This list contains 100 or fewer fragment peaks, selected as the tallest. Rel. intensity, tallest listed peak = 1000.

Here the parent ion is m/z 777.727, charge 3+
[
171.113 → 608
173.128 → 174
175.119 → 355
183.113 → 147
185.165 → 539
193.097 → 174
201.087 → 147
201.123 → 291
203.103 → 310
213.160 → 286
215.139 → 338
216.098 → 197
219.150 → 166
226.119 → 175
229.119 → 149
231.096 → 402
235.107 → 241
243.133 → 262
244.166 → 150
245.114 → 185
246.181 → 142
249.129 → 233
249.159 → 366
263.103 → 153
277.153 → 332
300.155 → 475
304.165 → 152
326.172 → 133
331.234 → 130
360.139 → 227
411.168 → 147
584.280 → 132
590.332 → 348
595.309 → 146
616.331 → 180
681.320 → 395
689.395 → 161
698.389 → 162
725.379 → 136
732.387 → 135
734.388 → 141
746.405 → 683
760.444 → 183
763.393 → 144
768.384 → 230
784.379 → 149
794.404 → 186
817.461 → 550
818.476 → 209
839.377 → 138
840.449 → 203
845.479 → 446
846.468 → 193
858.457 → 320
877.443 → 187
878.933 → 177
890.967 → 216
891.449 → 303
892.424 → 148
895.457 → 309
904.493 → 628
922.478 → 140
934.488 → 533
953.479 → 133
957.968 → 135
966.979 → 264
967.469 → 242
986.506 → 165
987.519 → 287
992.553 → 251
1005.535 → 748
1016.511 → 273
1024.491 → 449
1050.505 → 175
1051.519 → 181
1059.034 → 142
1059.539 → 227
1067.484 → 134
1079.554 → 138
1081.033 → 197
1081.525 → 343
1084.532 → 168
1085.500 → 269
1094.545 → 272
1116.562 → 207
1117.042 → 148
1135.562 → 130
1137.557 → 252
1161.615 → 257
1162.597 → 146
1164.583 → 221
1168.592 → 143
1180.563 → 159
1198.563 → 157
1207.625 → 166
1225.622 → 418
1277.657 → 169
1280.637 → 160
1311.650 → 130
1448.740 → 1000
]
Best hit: VAEVE[Methyl]FGHPASNSFVSELLER
Match probability: 90%
Theoretical neutral mass: 2330.1543 Da
Bond coverage: 13 of 20
Precursor neutral mass: 2330.159 Da
Residues whose order the peaks leave open: F6-H8, P9-A10, S11-S13, S16-L18
What each peak is:
y1 175.119
y2 304.165
y6 746.405
y7 845.479
y8 992.553
y11 1280.637
y13 1448.740
y16²⁺ 895.457
y17²⁺ 966.979
y18²⁺ 1016.511
y19²⁺ 1081.033
y20²⁺ 1116.562
b2 171.113
b3 300.155
b10 1051.519
b18²⁺ 957.968
b15-H2O²⁺ 784.379
b17-H2O²⁺ 892.424

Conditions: The biological material was derived from Maribacter sp. MAR_2009_72. Enzyme used for proteolysis: trypsin. The mass spectrometer used was Q Exactive HF, with HCD as the fragmentation method.